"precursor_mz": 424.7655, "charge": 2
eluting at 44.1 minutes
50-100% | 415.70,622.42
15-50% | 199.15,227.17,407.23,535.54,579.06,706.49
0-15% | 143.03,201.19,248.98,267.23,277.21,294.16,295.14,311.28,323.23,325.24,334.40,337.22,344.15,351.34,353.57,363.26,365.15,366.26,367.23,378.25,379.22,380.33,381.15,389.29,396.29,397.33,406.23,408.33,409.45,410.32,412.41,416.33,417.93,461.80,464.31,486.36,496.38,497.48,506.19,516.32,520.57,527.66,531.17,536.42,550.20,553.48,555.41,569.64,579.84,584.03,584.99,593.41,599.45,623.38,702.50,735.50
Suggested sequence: LLSQIFK
Certainty: 99%
Monoisotopic mass: 847.5167 Da
Mass error: -0.3 ppm
Backbone bonds with an ion: 6 of 6
What each peak is: a2 199.15 | b2 227.17 | y2-NH3 277.21 | y2 294.16 | y3 407.23 | y3 isotope 408.33 | precursor-H2O^2+ 415.70 | y4 535.54 | y4 isotope 536.42 | b5 555.41 | y5 622.42 | y5 isotope 623.38 | b6 702.50 | y6 735.50

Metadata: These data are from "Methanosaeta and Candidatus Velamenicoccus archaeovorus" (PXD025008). Sample conditions: run type: fraction series; organism: Methanosaeta and Candidatus Velamenicoccus archaeovorus (enrichment culture); material: cells; medium: methanogenic medium with limonene as carbon source; extract: 10 000 S pellet (10kS cells); fraction: gel slice 02. Proteolysis: trypsin. MS/MS on LTQ Orbitrap Velos, fragmentation by CID. Fragments were measured at unit resolution, so match them within 0.5 m/z.